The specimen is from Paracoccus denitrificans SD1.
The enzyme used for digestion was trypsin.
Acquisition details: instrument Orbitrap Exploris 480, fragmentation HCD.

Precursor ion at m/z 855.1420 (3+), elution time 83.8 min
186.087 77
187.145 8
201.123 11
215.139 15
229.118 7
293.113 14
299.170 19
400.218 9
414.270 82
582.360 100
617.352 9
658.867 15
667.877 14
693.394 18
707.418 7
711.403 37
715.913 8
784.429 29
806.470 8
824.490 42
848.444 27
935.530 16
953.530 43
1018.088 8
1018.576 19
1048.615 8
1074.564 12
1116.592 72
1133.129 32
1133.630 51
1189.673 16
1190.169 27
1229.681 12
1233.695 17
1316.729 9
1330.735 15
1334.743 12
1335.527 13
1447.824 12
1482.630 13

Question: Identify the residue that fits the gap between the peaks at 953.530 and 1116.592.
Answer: They sit 163.062 apart, and that matches tyrosine (Y) (residue mass 163.063).

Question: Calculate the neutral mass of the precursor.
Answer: 2562.404 Da. Working: subtract the proton mass 1.00728 from the m/z, then multiply by 3.

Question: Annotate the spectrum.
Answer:
414.270 → y4
582.360 → y6
711.403 → y7
824.490 → y8
953.530 → y9
1116.592 → y10
1229.681 → y11
1330.735 → y12
1018.088 → y19(2+)
1133.129 → y21(2+)
1189.673 → y22(2+)
186.087 → b2
299.170 → b3
400.218 → b4
784.429 → b7
1233.695 → b12
617.352 → b12(2+)
1334.743 → b13
667.877 → b13(2+)
1447.824 → b14
693.394 → y7-18
806.470 → y8-18
1316.729 → b13-18
658.867 → b13-18(2+)
187.145 → internal-IT-28
201.123 → internal-VT
215.139 → internal-IT
229.118 → internal-EV
293.113 → internal-YE
1133.630 → y21(2+)+i
1190.169 → y22(2+)+i

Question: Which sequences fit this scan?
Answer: GQITEVRPGPVVTLYELEPAPGLK 0.99

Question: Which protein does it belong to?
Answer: DNA translocase FtsK (Pden_2673, A1B5G6), residues 436 to 459.

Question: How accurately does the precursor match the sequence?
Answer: Theory gives m/z 855.1425; the error is then -0.6 ppm.

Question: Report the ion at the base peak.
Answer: For m/z 582.360, the assignment is y6: the last 6 residues (PAPGLK), charge 1+.